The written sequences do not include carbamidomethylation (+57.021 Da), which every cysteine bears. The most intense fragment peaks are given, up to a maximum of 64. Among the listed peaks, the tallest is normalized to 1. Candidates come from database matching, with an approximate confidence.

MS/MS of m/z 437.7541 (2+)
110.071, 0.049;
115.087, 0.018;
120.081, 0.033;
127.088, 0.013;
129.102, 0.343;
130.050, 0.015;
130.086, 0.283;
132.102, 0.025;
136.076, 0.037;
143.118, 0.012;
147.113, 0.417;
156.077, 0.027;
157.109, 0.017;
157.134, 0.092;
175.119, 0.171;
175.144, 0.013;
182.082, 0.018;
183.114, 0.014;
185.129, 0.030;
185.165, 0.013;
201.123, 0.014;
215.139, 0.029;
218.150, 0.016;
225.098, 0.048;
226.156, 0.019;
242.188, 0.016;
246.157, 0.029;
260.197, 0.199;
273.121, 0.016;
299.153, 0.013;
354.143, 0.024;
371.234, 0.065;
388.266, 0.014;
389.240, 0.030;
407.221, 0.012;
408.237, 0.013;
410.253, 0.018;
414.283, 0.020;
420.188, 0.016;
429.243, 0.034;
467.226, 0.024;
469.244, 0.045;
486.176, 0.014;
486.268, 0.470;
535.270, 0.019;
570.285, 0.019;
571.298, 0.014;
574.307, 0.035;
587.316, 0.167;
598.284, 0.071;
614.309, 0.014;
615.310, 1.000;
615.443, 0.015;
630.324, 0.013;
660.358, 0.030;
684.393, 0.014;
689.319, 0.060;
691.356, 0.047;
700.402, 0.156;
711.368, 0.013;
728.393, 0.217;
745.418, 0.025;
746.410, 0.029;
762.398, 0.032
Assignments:
129.102,y1-H2O
130.086,y1-NH3
147.113,y1
215.139,internal LT
242.188,y2-H2O
260.197,y2
299.153,b5-H2O 2+
389.240,y3
429.243,p-NH3 2+
469.244,b4-NH3
486.268,b4
587.316,a5
598.284,b5-NH3
615.310,b5
700.402,a6
711.368,b6-NH3
728.393,b6
First choice: RLTDEIK [very likely]
Mods: none; Molecular formula: C37H67N11O13; Error: +1.9 ppm; Matched intensity: 73%; Bond coverage: 3 of 6; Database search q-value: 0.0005; Species: Danio rerio; Neutral mass: 873.494 Da; Peptide ends: one end was not made by the enzyme; Residues the ladder does not order: R1-D4

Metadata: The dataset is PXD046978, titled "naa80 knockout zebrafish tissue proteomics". Material from Danio rerio was analysed. Experimental condition: material: gut; genotype: wild type. The peptides result from digestion with trypsin. Mass spectrometer: Orbitrap Exploris 480. Fragmentation method: HCD.